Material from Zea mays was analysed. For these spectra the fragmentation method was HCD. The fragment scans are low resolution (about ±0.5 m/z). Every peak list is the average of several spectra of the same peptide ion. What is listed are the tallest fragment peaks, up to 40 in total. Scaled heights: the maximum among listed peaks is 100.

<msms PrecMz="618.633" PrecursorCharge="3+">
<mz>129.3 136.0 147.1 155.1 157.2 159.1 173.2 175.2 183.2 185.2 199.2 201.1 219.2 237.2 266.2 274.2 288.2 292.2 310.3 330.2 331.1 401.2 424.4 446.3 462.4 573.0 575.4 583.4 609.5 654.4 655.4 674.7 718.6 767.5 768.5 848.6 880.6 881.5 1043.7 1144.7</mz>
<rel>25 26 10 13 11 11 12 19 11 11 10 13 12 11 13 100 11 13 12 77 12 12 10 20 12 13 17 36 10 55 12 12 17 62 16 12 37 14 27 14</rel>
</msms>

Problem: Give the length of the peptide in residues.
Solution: Number of residues: 17.

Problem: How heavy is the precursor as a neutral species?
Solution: Result 1852.877 Da; calc: (m/z − 1.00728) × 3.

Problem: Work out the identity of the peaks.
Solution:
y1: 175.2
y2: 274.2
y4: 446.3
y5: 583.4
y5(2+): 292.2
y6: 654.4
y7: 767.5
y8: 880.6
y9: 1043.7
y10: 1144.7
y10(2+): 573.0
y12(2+): 674.7
y13(2+): 718.6
b2: 201.1
y1-H2O: 157.2
b2-H2O: 183.2
b3-H2O: 330.2
b4-H2O: 401.2
a2: 173.2
immonium Y: 136.0
y6 M+1: 655.4
y7 M+1: 768.5
y8 M+1: 881.5

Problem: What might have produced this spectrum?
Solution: EAM[Oxidation]ASGFTYLLAHGDVR
P(correct): 99%

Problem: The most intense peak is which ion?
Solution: The peak at m/z 274.2 is assigned to y2, which represents the last 2 residues (VR), charge 1+.